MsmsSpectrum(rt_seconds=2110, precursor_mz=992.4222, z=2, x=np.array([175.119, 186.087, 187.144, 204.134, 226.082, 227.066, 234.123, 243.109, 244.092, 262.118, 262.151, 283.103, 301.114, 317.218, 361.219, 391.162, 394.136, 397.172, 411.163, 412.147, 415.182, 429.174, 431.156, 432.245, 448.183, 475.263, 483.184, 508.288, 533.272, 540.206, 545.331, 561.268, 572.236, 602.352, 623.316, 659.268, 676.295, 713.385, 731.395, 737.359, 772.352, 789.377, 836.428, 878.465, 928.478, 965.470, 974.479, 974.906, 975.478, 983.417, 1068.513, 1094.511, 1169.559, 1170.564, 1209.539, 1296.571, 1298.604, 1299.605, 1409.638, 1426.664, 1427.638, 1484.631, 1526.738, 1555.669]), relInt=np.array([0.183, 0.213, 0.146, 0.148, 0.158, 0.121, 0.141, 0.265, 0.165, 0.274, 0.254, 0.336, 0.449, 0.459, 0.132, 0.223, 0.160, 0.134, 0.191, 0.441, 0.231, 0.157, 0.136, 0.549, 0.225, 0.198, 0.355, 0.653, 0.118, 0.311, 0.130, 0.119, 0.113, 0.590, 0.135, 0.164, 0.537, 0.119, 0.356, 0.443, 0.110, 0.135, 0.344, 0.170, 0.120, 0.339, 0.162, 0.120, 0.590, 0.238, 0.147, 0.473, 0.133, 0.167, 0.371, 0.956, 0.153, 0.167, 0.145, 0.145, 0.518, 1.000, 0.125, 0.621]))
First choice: QDGQAGMSDEEVNDFVSR (almost certain, 99%)
Bond coverage: 15 of 17
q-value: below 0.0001
Ion assignments: 175.119 y1+, 186.087 internal GQ, 226.082 b2-H2O+, 227.066 b2-NH3+, 244.092 b2+, 262.151 y2+, 283.103 b3-H2O+, 301.114 b3+, 361.219 y3+, 411.163 b4-H2O+, 412.147 b4-NH3+, 429.174 b4+, 483.184 b5-NH3+, 508.288 y4+, 540.206 b6-NH3+, 623.316 y5+, 737.359 y6+, 836.428 y7+, 965.470 y8+, 983.417 p-H2O++, 1094.511 y9+, 1209.539 y10+, 1296.571 y11+, 1484.631 y13+, 1555.669 y14+

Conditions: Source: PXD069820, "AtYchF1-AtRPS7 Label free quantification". Organism of origin: Arabidopsis thaliana. Sample details: material: whole seedlings; time: 11 days old. Proteins were subjected to digestion with trypsin. Peptides were fragmented with HCD and the spectra were recorded on Orbitrap Fusion Lumos.